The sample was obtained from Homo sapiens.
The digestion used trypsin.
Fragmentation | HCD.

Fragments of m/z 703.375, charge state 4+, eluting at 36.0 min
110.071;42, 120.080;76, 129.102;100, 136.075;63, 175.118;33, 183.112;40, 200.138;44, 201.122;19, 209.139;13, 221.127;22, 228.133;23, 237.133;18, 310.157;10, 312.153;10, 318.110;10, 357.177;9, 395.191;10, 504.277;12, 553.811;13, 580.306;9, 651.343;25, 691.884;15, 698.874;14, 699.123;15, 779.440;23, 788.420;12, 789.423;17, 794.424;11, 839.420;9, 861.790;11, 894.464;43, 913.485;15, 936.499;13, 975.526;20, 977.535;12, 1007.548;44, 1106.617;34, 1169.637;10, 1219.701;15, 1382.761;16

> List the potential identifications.
1. QVTTAENLKDQTVYIVLDKAEYLR (0.99)

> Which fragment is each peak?
y1 at 175.118, y4 at 580.306, y5 at 651.343, y6 at 779.440, y7 at 894.464, y8 at 1007.548, y8^2 at 504.277, y9 at 1106.617, y9^2 at 553.811, y10 at 1219.701, y11 at 1382.761, y11^2 at 691.884, y15^2 at 913.485, y16^2 at 977.535, y20^3 at 794.424, y22^3 at 861.790, b2 at 228.133, b3-NH3 at 312.153, b8-H2O at 839.420, a2 at 200.138, prec-H2O^4 at 698.874, prec-NH3^4 at 699.123, int VT-H2O at 183.112, int VT at 201.122, int ENL at 357.177, imm Y at 136.075

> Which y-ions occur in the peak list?
y1, y4, y5, y6, y7, y8, y9, y10, y11, y15, y16, y20 and y22.

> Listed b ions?
b2.

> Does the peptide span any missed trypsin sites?
Missed after K9 and K19; count 2.